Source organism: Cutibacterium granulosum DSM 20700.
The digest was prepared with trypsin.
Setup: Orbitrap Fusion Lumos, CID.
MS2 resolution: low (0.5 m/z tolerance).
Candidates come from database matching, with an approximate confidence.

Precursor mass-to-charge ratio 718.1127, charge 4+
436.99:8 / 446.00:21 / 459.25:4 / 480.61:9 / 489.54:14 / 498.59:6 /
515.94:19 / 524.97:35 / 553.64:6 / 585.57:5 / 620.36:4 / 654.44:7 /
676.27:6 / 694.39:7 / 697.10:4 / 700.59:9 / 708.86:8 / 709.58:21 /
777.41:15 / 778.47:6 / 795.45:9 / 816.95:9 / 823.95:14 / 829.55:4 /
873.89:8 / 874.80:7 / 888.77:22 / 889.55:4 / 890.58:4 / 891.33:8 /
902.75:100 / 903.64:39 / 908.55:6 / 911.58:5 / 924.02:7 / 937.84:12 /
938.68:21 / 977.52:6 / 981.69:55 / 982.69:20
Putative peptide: EHIAATATISAGDPSVGETIAEAMDKVGK
Chance of being right: 0.90
Molecular formula: C121H201N33O45S
Calculated monoisotopic mass: 2868.4175 Da
Error: +1.5 ppm
Share of listed intensity explained: 40%
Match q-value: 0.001
Protein's organism: Cutibacterium granulosum
Observed mass: 2868.422 Da
Ions assigned:
| m/z | ion |
|---|---|
| 902.75 | y18^2 |
| 981.69 | y20^2 |
| 777.41 | b8-H2O |
| 937.84 | y19^2 |
| 795.45 | b8 |
| 873.89 | y17^2 |
| 694.39 | b7 |
| 977.52 | b10-H2O |
| 778.47 | b8-H2O 13C |
| 676.27 | b7-H2O |
| 908.55 | b9 |